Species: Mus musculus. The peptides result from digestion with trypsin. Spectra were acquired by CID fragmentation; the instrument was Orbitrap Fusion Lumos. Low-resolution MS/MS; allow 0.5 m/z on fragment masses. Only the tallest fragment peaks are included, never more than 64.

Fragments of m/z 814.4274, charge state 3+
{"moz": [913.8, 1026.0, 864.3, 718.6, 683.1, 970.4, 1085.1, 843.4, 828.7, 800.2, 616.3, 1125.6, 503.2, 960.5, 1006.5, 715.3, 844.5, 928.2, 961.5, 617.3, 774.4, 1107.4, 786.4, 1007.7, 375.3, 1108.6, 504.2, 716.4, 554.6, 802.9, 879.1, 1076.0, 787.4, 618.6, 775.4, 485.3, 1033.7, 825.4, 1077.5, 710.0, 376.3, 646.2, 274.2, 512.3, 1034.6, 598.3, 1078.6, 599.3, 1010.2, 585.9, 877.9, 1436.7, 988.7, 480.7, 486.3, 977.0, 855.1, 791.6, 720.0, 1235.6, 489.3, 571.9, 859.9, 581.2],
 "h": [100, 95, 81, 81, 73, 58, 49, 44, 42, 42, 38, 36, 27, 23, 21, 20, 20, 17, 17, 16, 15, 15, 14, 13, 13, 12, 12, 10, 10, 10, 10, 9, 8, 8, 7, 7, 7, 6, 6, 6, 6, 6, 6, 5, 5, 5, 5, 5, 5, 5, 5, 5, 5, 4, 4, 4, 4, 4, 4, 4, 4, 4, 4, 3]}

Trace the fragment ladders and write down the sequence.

Neutral precursor mass: 2440.260 Da, from m/z 814.4274 at charge 3+.

y-ion series, C-terminus onward, starting at 19.018 (water plus a proton):
y2 274.2: +255.2 = a gap (could be R + V, in either order)
y3 375.3: +101.1 = T
y4 503.2: +127.9 = Q
y5 616.3: +113.1 = L/I
y6 715.3: +99.0 = V
y7 786.4: +71.1 = A
y8 843.4: +57.0 = G
y9 1006.5: +163.1 = Y
y10 1077.5: +71.0 = A
Remaining mass between the last y ion and MH+: 1363.8 = a stretch that the mass alone does not identify

Start at 1.007 (a proton) and follow the b series from the N-terminus:
b 646.2: +645.2 = a stretch that the mass alone does not identify
b 774.4: +128.2 = Q
b 960.5: +186.1 = W
b 1107.4: +146.9 = F
b 1235.6: +128.2 = Q

From b 1235.6, y 1077.5 and the neutral mass: 129.2 = E

These steps get as far as [645.2 Da]QWFQEAYGAVLQT[255.2 Da], leaving the gaps open. L is written for L/I.

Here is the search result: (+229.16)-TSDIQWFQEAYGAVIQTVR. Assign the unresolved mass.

The gap of 645.2 is (+229.16)-TSDI, calculated 645.354.
The gap of 255.2 is VR, calculated 255.170.
The peptide's calculated mass is 2440.259 Da.

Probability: 0.99
Peak annotations:
mz,ion
274.2,y(2)
375.3,y(3)
503.2,y(4)
616.3,y(5)
715.3,y(6)
786.4,y(7)
843.4,y(8)
1006.5,y(9)
1077.5,y(10)
646.2,b(4)
774.4,b(5)
960.5,b(6)
1107.4,b(7)
1235.6,b(8)
683.1,b(9)^2+
718.6,b(10)^2+
800.2,b(11)^2+
828.7,b(12)^2+
864.3,b(13)^2+
913.8,b(14)^2+
970.4,b(15)^2+
598.3,y(5)-H2O
1076.0,b(17)-H2O^2+ or b(17)-NH3^2+
504.2,y(4) 13C
617.3,y(5) 13C
716.4,y(6) 13C
775.4,b(5) 13C
787.4,y(7) 13C
844.5,y(8) 13C
961.5,b(6) 13C
1007.7,y(9) 13C
1078.6,y(10) 13C
1108.6,b(7) 13C